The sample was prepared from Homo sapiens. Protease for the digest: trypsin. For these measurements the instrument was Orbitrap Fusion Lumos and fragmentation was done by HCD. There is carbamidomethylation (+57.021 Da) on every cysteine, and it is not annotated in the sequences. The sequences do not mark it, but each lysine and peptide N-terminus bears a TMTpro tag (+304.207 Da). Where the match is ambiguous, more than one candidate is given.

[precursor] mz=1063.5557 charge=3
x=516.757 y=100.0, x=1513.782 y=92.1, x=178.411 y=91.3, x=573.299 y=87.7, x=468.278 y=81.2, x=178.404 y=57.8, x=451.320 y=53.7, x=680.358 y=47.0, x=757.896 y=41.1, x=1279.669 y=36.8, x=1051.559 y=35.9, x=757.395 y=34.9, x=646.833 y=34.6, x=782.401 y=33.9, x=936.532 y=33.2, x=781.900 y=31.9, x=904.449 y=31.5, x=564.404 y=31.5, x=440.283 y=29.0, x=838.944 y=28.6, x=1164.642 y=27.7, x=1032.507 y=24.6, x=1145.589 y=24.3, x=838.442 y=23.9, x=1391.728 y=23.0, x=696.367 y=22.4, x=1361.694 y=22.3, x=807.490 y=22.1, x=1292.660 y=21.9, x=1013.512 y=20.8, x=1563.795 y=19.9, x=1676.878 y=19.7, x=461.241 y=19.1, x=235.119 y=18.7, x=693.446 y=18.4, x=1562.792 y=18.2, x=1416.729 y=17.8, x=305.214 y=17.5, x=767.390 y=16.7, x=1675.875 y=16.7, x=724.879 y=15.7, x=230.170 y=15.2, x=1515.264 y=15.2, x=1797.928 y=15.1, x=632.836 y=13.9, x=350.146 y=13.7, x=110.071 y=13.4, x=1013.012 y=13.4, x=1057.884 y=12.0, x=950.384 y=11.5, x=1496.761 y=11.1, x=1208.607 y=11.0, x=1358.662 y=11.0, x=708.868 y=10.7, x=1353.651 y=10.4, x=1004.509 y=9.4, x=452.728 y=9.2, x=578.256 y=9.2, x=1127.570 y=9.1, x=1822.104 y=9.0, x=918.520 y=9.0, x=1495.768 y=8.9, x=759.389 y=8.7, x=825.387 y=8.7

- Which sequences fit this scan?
  1) YPDSHQLFVGNLPHDIDENELK [secure, 99%]

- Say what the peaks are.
  y1 at 451.320, y2 at 564.404, y3 at 693.446, y4 at 807.490, y5 at 936.532, y6 at 1051.559, y7 at 1164.642, y8 at 1279.669, y9 at 1416.729, y9++ at 708.868, y10 at 1513.782, y10++ at 757.395, y13 at 1797.928, b1 at 468.278, b3 at 680.358, b4 at 767.390, b5 at 904.449, b5++ at 452.728, b6 at 1032.507, b6++ at 516.757, b7 at 1145.589, b7++ at 573.299, b8 at 1292.660, b8++ at 646.833, b9 at 1391.728, b9++ at 696.367, b10++ at 724.879, b11 at 1562.792, b11++ at 781.900, b12 at 1675.875, b12++ at 838.442, b15++ at 1013.012, y5-H2O at 918.520, y10-H2O at 1495.768, y10-NH3 at 1496.761, a1 at 440.283, a6 at 1004.509, prec-NH3+++ at 1057.884, internal PH at 235.119, internal PHD at 350.146, internal PHDID at 578.256, imm H at 110.071, whole tag at 305.214, y10++ 13C at 757.896, b11++ 13C at 782.401, b12++ 13C at 838.944, b15++ 13C at 1013.512, b11 13C at 1563.795, b12 13C at 1676.878

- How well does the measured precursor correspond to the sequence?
  Computed m/z 1063.5551, giving +0.5 ppm error.

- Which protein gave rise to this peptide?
  Ras GTPase-activating protein-binding protein 2 (G3BP2, Q9UN86), residues 327 to 348.